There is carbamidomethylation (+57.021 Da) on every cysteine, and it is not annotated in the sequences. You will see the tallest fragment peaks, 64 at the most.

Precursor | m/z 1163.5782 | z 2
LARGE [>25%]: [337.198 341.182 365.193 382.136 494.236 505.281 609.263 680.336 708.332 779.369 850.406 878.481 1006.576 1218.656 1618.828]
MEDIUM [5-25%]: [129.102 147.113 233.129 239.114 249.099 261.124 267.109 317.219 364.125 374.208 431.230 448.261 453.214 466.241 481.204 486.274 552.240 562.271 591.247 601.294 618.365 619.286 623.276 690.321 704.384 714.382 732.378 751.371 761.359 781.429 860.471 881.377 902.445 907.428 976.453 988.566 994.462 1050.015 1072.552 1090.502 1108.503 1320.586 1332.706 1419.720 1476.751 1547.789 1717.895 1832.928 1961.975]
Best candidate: AGVHEDVAAGSNPDKPYLGMGLK
Certainty: confident, 99%
Other possibilities: nothing close
PTMs: none
Theoretical neutral mass: 2325.1423 Da
Explained intensity: 92%
Bond coverage: 18 of 22
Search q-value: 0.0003
Peak identities: y8 878.48, b6 609.26, b7 708.33, b4 365.19, b8 779.37, y9 1006.58, y5 505.28, b5 494.24, y11 1218.66, a4 337.20, a7 680.34, b9 850.41, internal PDK 341.18, internal HED 382.14, y16 1618.83, y6 618.37, y14 1476.75, b12 1108.50, y15 1547.79, internal HE 267.11, internal VHED 481.20, a5 466.24, b6-H2O 591.25, internal PDKPYL 714.38, y3 317.22, y1-H2O 129.10, y4 448.26, internal PY 261.12, internal HE-CO 239.11, b7-H2O 690.32, y1 147.11, b10 907.43, y18 1832.93, a8 751.37, b14 1320.59, b12-H2O 1090.50, internal PY-CO 233.13, y7 781.43, b11 994.46, internal PYL 374.21, y17 1717.90, b18-H2O++ 902.45, internal HED-H2O 364.13, b8-H2O 761.36, y19 1961.98, y12 1332.71, y13 1419.72, internal HE-H2O 249.10, y4-NH3 431.23, internal PYLGM 562.27, y20++ 1050.02, b11-H2O 976.45

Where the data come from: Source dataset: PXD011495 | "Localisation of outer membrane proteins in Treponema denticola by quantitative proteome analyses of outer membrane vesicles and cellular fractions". Species sampled: Treponema denticola ATCC 35405. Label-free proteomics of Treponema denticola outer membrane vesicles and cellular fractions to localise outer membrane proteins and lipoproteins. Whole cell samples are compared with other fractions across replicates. Sample conditions: strain: ATCC 35405. Enzyme used for proteolysis: trypsin. Fragmentation was carried out by HCD, with Q Exactive as the instrument.